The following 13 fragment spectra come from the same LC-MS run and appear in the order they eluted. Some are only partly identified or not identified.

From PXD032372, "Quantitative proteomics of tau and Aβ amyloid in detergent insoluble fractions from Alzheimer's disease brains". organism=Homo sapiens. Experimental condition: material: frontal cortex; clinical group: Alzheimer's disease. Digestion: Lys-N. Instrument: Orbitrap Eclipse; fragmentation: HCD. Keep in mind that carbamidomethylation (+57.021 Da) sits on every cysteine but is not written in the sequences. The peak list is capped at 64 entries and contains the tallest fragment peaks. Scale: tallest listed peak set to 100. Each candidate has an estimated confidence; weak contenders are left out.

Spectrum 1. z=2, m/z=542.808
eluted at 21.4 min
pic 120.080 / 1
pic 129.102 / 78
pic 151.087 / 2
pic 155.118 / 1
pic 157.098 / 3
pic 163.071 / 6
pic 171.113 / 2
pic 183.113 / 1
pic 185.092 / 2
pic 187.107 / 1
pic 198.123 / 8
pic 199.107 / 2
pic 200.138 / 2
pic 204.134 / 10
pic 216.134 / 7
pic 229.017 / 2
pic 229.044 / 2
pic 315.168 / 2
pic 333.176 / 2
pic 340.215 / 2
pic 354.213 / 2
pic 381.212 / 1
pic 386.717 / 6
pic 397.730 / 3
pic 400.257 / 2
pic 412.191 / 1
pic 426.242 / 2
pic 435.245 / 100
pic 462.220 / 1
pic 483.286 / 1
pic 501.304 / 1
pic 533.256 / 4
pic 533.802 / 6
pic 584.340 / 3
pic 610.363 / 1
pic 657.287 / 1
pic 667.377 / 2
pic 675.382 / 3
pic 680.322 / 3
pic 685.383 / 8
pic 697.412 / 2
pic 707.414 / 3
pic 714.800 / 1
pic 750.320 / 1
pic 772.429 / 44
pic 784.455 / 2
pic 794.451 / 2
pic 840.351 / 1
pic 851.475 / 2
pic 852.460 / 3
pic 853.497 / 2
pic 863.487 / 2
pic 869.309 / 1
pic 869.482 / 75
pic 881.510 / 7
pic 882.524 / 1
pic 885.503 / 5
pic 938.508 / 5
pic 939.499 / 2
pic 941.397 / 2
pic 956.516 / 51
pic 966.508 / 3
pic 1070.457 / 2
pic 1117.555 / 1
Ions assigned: y2+ = 163.071 | y7+ = 675.382 | y8+ = 772.429 | y8++ = 386.717 | y9+ = 869.482 | y9++ = 435.245 | y10+ = 956.516 | b2+ = 216.134 | y9-H2O+ = 851.475 | y9-NH3+ = 852.460 | y9-H2O++ = 426.242 | y10-H2O+ = 938.508 | b2-H2O+ = 198.123 | b2-NH3+ = 199.107 | prec-H2O++ = 533.802 | int(SP-CO) = 157.098 | int(SP) = 185.092 | int(SPPV) = 381.212 | int(PVRGSL) = 610.363
Hits:
  KSPPVRGSLSG: almost certain, 99%
Mods: none
Molecular formula: C46H81N15O15
Cleavages seen: 5 of 10
Another precursor seems to contribute: KADDKETCFAEEGK, 3+, precursor 543.25. Ions: b2+ = 200.138 | y2+ = 204.134 | b3+ = 315.168 | y3+ = 333.176 | y4+ = 462.220 | y5+ = 533.256 | y6+ = 680.322 | y7+ = 840.351 | y8+ = 941.397

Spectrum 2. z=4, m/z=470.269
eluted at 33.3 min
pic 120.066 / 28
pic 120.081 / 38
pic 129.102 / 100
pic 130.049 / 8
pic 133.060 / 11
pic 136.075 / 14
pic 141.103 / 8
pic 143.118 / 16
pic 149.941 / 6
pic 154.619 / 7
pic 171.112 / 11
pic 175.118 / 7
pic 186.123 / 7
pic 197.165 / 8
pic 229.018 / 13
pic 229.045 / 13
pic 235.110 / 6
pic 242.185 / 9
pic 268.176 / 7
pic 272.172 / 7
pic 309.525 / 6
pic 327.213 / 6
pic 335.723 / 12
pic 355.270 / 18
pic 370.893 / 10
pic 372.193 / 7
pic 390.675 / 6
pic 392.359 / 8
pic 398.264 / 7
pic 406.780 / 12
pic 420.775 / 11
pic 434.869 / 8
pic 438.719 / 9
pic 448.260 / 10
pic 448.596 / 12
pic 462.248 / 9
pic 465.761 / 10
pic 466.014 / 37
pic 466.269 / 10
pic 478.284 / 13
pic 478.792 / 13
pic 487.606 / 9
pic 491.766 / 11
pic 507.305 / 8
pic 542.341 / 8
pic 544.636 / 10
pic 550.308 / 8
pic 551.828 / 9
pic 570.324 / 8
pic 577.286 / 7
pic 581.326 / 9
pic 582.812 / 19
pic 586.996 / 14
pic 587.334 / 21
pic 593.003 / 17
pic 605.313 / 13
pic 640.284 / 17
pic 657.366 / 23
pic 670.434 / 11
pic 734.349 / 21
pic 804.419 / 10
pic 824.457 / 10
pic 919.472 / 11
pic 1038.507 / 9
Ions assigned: y1+ = 120.066 | y8++ = 462.248 | y9+ = 1038.507 | b5+ = 542.341 | b6+ = 670.434 | b6++ = 335.723 | b8++ = 420.775 | b9++ = 478.284 | b10++ = 551.828 | b13+++ = 487.606 | b16+++ = 586.996 | b2-NH3+ = 268.176 | b6-NH3++ = 327.213 | prec-H2O++++ = 465.761 | prec-NH3++++ = 466.014 | immonium F = 120.081 | prec-NH3++++ isotope = 466.269 | b16+++ isotope = 587.334
Hits:
  KRVGTKGLDFSDRIGKT: highly likely, 90%
Mods: none
Molecular formula: C81H140N26O25
Cleavages seen: 7 of 16

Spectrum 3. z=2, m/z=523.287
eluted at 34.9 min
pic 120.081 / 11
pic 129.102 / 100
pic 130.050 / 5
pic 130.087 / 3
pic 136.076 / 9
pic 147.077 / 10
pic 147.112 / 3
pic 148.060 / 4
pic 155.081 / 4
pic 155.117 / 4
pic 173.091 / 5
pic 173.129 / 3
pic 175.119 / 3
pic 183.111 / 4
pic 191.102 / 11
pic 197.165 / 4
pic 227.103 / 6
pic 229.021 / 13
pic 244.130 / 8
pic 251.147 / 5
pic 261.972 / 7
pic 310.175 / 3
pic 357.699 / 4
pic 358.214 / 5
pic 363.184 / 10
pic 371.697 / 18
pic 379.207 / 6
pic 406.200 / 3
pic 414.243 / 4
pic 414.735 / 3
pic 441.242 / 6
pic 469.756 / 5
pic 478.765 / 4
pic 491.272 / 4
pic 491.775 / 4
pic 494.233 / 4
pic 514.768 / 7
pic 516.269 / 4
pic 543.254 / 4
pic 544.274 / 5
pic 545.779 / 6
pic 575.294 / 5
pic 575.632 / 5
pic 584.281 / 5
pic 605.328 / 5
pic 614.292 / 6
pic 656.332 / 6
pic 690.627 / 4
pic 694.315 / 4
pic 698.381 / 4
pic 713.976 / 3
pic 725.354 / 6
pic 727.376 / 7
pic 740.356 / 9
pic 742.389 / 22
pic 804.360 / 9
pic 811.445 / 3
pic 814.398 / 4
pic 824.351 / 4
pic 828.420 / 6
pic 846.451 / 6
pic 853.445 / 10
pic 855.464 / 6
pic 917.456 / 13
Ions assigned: y2+ = 191.102 | y4+ = 441.242 | y7+ = 846.451 | y8+ = 917.456 | b5+ = 605.328 | b6+ = 742.389 | b6++ = 371.697 | b7+ = 855.464 | b8++ = 478.765 | y2-H2O+ = 173.091 | y7-H2O+ = 828.420 | b2-NH3+ = 183.111 | b6-NH3+ = 725.354 | b6-NH3++ = 363.184 | b8-H2O++ = 469.756 | prec-NH3++ = 514.768 | int(LYE) = 406.200 | int(LYEH) = 543.254 | immonium Y = 136.076
Hits:
  KALYEHLTA: almost certain, 99%
Mods: none
Molecular formula: C48H76N12O14
Cleavages seen: 6 of 8

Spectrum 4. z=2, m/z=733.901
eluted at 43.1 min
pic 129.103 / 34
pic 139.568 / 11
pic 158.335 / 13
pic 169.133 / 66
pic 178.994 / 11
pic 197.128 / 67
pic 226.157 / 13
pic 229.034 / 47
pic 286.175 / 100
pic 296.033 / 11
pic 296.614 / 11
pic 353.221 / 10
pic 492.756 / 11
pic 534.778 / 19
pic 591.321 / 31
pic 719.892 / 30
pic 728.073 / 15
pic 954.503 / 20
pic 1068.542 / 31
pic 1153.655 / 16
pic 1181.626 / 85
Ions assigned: y3+ = 286.175 | b2+ = 226.157 | b9+ = 954.503 | b10+ = 1068.542 | b10++ = 534.778 | b11+ = 1181.626 | b11++ = 591.321 | int(PV-CO) = 169.133 | int(PV) = 197.128
Hits:
  KPTVASQNQNLPVA: highly likely, 90%
Mods: none
Molecular formula: C63H107N19O21
Cleavages seen: 4 of 13

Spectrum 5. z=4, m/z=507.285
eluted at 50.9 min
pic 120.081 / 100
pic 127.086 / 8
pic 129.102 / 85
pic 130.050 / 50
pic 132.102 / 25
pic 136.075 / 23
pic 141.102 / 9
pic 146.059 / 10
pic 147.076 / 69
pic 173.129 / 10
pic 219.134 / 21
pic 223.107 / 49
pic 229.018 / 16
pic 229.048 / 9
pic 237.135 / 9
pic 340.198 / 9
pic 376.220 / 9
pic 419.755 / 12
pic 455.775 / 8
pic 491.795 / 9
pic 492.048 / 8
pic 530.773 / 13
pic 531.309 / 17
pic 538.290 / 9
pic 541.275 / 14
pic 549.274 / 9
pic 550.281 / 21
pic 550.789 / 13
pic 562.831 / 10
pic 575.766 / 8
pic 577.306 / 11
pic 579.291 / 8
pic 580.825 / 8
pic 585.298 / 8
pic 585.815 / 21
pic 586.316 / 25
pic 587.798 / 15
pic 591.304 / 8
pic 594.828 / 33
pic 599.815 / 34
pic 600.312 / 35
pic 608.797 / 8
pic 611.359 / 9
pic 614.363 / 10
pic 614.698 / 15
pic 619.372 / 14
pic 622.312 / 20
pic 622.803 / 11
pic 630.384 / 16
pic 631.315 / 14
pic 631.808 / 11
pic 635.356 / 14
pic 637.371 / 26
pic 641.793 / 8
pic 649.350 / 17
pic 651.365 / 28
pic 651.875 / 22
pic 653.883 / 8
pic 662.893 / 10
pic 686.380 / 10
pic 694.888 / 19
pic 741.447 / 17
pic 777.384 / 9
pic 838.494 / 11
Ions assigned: y3++ = 173.129 | y7+ = 741.447 | y8+ = 838.494 | y8++ = 419.755 | b2++ = 129.102 | b11++ = 594.828 | b11-H2O++ = 585.815 | immonium Y = 136.075 | b11-H2O++ isotope = 586.316
Hits:
  KKLEEGGPVYSPPAEVVVK: about even, 60%

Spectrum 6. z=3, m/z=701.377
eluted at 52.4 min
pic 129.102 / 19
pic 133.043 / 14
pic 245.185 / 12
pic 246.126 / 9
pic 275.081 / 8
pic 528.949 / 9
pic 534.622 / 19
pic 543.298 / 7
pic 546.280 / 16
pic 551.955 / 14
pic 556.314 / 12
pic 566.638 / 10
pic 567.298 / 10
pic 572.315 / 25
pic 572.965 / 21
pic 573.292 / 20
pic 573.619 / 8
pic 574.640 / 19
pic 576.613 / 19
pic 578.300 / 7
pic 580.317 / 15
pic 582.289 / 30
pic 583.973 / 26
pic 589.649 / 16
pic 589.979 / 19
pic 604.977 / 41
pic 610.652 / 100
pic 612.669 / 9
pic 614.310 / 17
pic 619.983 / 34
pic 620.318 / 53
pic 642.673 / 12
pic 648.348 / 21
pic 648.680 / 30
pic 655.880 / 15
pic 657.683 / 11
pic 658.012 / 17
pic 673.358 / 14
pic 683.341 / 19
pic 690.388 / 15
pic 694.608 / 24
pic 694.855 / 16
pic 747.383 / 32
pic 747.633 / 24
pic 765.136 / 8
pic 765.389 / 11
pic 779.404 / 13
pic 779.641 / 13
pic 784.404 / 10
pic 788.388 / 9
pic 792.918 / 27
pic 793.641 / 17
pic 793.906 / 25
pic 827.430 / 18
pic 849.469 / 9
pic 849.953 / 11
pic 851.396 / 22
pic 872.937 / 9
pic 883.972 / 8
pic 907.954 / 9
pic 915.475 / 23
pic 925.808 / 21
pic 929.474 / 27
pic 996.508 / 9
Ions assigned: y2+ = 245.185 | b9++ = 556.314 | b11++ = 655.880 | b13++ = 792.918 | b14++ = 872.937 | b15++ = 929.474 | y13-H2O++ = 779.404 | b13-NH3++ = 784.404 | immonium C(cam) = 133.043
Hits:
  KRIERAVEEKACNCLLL: highly likely, 90%
Mods: only the fixed ones
Molecular formula: C88H156N28O27S2
Cleavages seen: 5 of 16

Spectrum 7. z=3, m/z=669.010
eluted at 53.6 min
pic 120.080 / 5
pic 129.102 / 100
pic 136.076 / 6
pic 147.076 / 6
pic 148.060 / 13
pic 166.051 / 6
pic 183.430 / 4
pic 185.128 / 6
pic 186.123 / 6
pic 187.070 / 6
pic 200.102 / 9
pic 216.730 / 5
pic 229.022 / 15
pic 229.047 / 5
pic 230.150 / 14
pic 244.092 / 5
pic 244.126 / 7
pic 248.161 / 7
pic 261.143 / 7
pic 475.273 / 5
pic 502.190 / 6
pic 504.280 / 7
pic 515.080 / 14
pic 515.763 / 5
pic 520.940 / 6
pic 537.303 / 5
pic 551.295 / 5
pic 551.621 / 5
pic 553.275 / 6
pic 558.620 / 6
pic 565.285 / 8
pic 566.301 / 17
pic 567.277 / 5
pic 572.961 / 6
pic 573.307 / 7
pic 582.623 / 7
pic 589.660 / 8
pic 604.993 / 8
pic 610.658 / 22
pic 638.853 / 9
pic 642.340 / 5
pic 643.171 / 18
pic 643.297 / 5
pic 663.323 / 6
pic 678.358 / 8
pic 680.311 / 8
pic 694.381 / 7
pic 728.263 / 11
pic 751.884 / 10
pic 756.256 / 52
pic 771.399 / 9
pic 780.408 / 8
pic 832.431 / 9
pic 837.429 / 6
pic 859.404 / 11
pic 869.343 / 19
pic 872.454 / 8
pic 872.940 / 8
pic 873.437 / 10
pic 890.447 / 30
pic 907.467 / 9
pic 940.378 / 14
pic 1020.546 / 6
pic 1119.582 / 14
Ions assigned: y1+ = 148.060 | y2+ = 261.143 | y14++ = 751.884 | b9++ = 537.303 | b15++ = 837.429 | b16++ = 872.940 | b14-NH3++ = 771.399 | prec-NH3+++ = 663.323 | immonium F = 120.080 | b16++ isotope = 873.437
Hits:
  KM[+15.9949]NIPFRIGNAKGDDALE: highly likely, 90%
Mods: oxidation on M2
Molecular formula: C86H141N25O28S
Cleavages seen: 5 of 17

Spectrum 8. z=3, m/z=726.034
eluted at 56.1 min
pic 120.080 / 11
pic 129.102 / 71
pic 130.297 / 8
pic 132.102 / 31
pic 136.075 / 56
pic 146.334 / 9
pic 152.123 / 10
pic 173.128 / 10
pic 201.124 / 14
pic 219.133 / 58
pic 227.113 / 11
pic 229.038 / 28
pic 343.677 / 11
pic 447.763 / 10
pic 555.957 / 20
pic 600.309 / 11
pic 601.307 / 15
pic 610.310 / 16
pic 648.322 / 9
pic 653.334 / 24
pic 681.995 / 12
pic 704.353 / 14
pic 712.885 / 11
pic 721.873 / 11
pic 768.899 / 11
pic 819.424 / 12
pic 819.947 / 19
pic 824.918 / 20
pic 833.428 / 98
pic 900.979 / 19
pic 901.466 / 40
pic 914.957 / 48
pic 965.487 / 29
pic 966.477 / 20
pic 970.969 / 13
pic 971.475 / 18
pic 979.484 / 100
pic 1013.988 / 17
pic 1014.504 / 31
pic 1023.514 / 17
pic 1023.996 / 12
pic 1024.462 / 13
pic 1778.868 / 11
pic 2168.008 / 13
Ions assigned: y1+ = 132.102 | y2+ = 219.133 | y12++ = 704.353 | b13++ = 768.899 | b14++ = 833.428 | b15++ = 914.957 | b16++ = 979.484 | y2-H2O+ = 201.124 | b14-NH3++ = 824.918 | b16-NH3++ = 970.969 | b17-H2O++ = 1013.988 | immonium Y = 136.075 | b16-NH3++ isotope = 971.475
Hits:
  KEEERPQIRGAELEYESL: highly likely, 90%
Mods: none
Molecular formula: C93H150N26O34
Cleavages seen: 6 of 17

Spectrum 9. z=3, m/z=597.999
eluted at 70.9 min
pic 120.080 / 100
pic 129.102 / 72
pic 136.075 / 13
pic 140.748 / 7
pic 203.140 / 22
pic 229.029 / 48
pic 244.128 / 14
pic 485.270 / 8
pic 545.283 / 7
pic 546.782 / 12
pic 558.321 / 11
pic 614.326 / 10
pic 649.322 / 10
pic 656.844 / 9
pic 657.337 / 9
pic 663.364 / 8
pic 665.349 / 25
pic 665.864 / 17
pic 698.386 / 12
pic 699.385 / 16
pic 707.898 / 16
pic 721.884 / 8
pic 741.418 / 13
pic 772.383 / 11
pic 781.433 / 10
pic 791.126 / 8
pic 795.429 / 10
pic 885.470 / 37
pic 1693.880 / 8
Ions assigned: y2+ = 203.140 | b4+ = 485.270 | b7+ = 772.383 | b8+ = 885.470 | b12++ = 665.349 | b13++ = 721.884 | b14++ = 795.429 | b12-NH3++ = 656.844 | immonium F = 120.080
Hits:
  KEQVSEAIKTSQIFLA: highly likely, 90%
Mods: none
Molecular formula: C80H134N20O26
Cleavages seen: 6 of 15

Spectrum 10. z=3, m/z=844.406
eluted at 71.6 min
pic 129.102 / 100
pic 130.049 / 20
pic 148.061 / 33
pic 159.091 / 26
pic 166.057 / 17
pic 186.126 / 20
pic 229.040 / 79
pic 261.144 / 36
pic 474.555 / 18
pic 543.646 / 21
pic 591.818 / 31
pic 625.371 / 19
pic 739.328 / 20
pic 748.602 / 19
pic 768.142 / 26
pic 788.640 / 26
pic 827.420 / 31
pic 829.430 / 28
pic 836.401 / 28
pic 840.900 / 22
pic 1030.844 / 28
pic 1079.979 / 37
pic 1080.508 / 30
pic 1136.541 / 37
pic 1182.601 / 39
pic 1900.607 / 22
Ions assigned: y1+ = 148.061 | y2+ = 261.144 | b5+ = 625.371 | b10+ = 1182.601 | b10++ = 591.818 | y1-H2O+ = 130.049 | immonium W = 159.091
Hits:
  KFVIHCNSPVWGADKCEELLE: about even, 60%

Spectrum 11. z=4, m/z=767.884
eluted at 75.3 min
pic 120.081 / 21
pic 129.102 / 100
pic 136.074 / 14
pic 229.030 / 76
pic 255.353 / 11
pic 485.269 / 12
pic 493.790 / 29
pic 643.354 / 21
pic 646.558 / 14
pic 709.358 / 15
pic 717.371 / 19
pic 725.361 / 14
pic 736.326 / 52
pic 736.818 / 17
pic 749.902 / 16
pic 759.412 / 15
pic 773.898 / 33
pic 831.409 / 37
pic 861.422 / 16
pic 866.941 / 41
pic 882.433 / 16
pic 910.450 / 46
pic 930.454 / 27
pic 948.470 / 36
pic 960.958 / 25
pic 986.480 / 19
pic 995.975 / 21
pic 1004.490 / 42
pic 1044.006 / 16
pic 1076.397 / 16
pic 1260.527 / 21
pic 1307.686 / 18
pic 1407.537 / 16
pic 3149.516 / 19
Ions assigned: y8++ = 493.790 | y11++ = 643.354 | y13++ = 773.898 | y14++ = 831.409 | y15++ = 866.941 | y16++ = 910.450 | y17++ = 960.958 | y18++ = 1004.490 | b9+ = 861.422 | b10+ = 948.470 | y8-NH3++ = 485.269 | y18-NH3++ = 995.975 | b10-H2O+ = 930.454 | immonium F = 120.081
Hits:
  KSASVVSSDSISTSADNFSPDLRVLRESN: highly likely, 90%
Mods: none
Molecular formula: C127H210N38O50
Cleavages seen: 10 of 28

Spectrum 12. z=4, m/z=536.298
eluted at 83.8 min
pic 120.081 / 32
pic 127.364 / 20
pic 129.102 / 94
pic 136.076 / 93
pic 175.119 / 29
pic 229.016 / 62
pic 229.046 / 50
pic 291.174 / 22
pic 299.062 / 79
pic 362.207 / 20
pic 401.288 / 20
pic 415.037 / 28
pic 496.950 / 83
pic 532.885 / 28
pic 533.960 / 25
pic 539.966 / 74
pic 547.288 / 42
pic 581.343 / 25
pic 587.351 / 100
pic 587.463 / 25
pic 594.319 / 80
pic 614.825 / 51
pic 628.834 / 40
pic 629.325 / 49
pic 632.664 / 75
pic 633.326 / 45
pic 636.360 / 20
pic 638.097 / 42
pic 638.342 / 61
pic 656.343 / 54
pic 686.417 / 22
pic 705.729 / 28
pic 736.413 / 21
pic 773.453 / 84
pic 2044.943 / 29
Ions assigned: y1+ = 175.119 | y3+ = 401.288 | y5+ = 587.351 | y6+ = 686.417 | y7+ = 773.453 | b9++ = 547.288 | b5-NH3+ = 581.343 | b5-NH3++ = 291.174 | immonium F = 120.081 | immonium Y = 136.076
Hits:
  KIAERYGFQYISVGELLR: highly likely, 90%
Mods: none
Molecular formula: C99H156N26O27
Cleavages seen: 6 of 17

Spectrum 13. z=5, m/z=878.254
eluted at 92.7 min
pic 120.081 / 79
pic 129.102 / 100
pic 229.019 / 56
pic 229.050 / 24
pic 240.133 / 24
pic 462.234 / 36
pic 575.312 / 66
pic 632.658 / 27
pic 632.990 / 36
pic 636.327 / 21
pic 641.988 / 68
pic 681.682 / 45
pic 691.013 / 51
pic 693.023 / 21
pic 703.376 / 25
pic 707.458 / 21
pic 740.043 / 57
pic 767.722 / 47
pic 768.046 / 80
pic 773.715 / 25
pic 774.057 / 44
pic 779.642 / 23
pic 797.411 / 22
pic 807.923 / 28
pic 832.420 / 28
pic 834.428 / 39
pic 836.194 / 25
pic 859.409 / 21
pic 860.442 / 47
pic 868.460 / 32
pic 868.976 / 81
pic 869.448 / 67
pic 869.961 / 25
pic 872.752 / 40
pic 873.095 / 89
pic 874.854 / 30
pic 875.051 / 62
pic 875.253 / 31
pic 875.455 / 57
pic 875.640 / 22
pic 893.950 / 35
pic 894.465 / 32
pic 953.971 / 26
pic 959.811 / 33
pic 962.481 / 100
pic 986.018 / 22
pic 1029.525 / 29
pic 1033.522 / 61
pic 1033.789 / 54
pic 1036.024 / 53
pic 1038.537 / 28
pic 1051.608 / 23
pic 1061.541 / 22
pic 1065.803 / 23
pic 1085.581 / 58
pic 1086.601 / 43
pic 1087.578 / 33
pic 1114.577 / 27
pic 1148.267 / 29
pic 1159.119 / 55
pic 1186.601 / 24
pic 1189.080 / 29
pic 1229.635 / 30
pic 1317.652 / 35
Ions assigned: y4+ = 462.234 | y5+ = 575.312 | y6+ = 703.376 | y7+ = 832.420 | y19++ = 1085.581 | y20++ = 1159.119 | b15++ = 893.950 | b16++ = 962.481 | b16+++ = 641.988 | b17++ = 1036.024 | b17+++ = 691.013 | b18+++ = 740.043 | b19+++ = 773.715 | b22++ = 1317.652 | y15-H2O++ = 868.460 | y15-NH3++ = 868.976 | b2-H2O+ = 240.133 | b16-NH3++ = 953.971 | prec-NH3^5 = 874.854 | int(PRNILL) = 707.458 | immonium F = 120.081 | prec-NH3^5 isotope = 875.051 | prec-NH3^5 2nd isotope = 875.253 | prec-NH3^5 3rd isotope = 875.455
Hits:
  KEPRWDQSTFIGRANHFFTVTDPRNILLTNEQLESAR: highly likely, 90%
Mods: none
Molecular formula: C194H300N58O59
Cleavages seen: 10 of 36